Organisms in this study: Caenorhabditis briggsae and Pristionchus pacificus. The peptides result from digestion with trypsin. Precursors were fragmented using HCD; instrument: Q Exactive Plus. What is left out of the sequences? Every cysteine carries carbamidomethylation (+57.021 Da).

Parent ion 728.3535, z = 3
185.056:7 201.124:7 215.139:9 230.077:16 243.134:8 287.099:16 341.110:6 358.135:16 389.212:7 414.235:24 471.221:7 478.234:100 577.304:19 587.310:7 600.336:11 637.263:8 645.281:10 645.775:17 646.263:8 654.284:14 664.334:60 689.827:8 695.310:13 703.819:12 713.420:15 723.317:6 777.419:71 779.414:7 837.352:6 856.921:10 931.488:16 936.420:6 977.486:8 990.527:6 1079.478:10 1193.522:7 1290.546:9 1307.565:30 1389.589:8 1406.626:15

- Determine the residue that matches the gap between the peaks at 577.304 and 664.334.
  Observed 87.030, residue mass 87.032, matched to serine (S).

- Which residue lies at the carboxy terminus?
  Lysine [K].

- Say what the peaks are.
  y4 = 478.234, y5 = 577.304, y6 = 664.334, y7 = 777.419, y7^2 = 389.212, y10 = 990.527, y17^2 = 856.921, y20^2 = 977.486, b2 = 230.077, b3 = 287.099, b4 = 358.135, b5 = 471.221, b11 = 1079.478, b12 = 1193.522, b14 = 1307.565, b14^2 = 654.284, b15 = 1406.626, b15^2 = 703.819, y4-CH4SO = 414.235, y6-CH4SO = 600.336, y7-CH4SO = 713.420, b4-NH3 = 341.110, b14-NH3 = 1290.546, b14-H2O^2 = 645.281, b14-NH3^2 = 645.775, b15-NH3 = 1389.589, b15-NH3^2 = 695.310, int LS = 201.124

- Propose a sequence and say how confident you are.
  DNGALPHGSTENGGVLSVPSM[Oxidation]K
Estimated probability: 99%

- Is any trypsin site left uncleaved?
  No missed cleavages.

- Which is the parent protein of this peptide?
  Basement membrane-specific heparan sulfate proteoglycan core protein (WBGene00099475, A0A8R1YA67, Pristionchus pacificus), residues 2383 to 2404.